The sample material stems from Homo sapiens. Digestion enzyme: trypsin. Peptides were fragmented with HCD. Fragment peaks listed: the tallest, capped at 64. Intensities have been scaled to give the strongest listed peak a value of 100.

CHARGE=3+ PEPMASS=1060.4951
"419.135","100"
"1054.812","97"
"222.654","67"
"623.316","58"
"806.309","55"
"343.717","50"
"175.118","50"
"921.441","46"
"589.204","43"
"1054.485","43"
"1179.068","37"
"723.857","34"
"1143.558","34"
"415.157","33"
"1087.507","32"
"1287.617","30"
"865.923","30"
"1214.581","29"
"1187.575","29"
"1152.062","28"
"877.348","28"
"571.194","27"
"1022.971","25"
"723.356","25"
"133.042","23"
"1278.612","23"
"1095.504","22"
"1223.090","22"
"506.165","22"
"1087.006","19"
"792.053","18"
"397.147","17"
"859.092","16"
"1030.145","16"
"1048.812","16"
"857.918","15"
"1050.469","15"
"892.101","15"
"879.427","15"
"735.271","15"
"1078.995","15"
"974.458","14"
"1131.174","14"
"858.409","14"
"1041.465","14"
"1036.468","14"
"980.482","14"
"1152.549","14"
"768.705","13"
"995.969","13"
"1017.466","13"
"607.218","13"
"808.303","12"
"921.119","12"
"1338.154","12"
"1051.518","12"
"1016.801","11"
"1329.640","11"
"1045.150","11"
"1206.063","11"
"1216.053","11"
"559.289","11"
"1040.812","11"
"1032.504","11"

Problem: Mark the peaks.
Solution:
y1+	175.118
y3++	222.654
y5++	343.717
y9++	559.289
y10++	623.316
y12++	723.356
y14++	865.923
y16++	995.969
y19++	1152.062
y20++	1187.575
y21++	1223.090
y25+++	974.458
b3+	419.135
b4+	506.165
b5+	607.218
b6+	735.271
b7+	806.309
b8+	877.348
y15-H2O++	921.441
y17-NH3++	1022.971
y18-NH3++	1087.006
y20-NH3++	1179.068
y21-NH3++	1214.581
y22-NH3++	1278.612
b5-H2O+	589.204
p-H2O+++	1054.485
p-NH3+++	1054.812
C(cam) immonium	133.042
y12++ isotope	723.857
y18-NH3++ isotope	1087.507

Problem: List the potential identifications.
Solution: [-17.0265]-QFC[+57.0215]STQAALQAMEREAEQMGNELERLR
ID confidence: very high